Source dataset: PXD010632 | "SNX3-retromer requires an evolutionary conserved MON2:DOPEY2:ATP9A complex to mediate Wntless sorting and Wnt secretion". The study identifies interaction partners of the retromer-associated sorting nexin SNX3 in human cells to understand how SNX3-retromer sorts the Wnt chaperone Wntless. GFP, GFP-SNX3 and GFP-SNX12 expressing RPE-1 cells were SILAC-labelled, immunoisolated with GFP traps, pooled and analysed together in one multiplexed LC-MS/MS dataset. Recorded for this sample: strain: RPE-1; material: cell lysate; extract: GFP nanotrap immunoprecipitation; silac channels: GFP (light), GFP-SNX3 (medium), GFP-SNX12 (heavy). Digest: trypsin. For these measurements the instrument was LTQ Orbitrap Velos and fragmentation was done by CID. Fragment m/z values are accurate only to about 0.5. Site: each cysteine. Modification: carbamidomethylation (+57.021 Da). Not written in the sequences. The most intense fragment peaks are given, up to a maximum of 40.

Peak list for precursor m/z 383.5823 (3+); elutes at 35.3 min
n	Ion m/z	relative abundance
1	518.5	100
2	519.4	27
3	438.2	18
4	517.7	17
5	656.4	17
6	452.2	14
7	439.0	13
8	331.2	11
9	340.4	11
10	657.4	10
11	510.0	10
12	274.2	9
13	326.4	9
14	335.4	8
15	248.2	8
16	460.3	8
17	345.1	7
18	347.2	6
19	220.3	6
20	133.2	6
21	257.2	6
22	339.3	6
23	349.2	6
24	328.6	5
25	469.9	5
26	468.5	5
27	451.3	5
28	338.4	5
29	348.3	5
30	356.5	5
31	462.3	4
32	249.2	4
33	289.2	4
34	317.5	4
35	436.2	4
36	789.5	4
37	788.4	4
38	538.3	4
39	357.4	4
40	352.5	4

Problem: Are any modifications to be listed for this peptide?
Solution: Yes. Modification entry: a SILAC label on K4 and a SILAC label on K10.

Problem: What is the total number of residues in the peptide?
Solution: Length: 10 residues.

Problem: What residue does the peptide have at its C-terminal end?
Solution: Lysine, written K.

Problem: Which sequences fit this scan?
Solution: {"ICSK[+4.0251]PVVLPK[+4.0251]": "firm, 99%"}

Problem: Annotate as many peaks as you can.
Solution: y1-H2O at 133.2, y2 at 248.2, b2 at 274.2, y6++ at 328.6, b6++ at 345.1, y8++ at 438.2, b8++ at 451.3, y4 at 460.3, y9++ at 518.5, y6 at 656.4, b7 at 788.4